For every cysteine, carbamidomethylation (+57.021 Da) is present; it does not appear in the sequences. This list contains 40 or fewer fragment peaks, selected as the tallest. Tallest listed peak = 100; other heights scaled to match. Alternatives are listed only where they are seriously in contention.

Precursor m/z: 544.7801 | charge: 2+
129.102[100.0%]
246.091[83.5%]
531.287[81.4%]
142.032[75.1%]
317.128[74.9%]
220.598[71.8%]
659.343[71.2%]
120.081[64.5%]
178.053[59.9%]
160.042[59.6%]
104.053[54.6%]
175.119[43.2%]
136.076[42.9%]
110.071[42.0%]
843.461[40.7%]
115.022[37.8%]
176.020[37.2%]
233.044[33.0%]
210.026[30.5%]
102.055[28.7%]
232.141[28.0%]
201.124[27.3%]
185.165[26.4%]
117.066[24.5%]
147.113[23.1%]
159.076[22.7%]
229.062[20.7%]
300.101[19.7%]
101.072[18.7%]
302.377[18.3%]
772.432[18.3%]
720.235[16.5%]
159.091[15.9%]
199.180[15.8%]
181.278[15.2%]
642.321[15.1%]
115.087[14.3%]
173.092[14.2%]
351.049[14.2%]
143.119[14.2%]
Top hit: MNALQGIEGR, confident, 99%
PTMs: none
Calculated monoisotopic mass: 1087.5444 Da
Cleavages seen: 6 of 9
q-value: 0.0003
Precursor neutral mass: 1087.546 Da
Peak annotations: 101.07: Imm-Q, 102.06: Imm-E, 104.05: Imm-M, 175.12: y(1)+, 229.06: b(2)-NH3+, 232.14: y(2)+, 246.09: b(2)+, 300.10: b(3)-NH3+, 317.13: b(3)+, 531.29: y(5)+, 642.32: y(6)-NH3+, 659.34: y(6)+, 772.43: y(7)+, 843.46: y(8)+

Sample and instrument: Peptides were produced with trypsin as the protease. MS instrument: Orbitrap Fusion. Where isotope peaks gave a fragment's charge, it was converted to its singly charged m/z.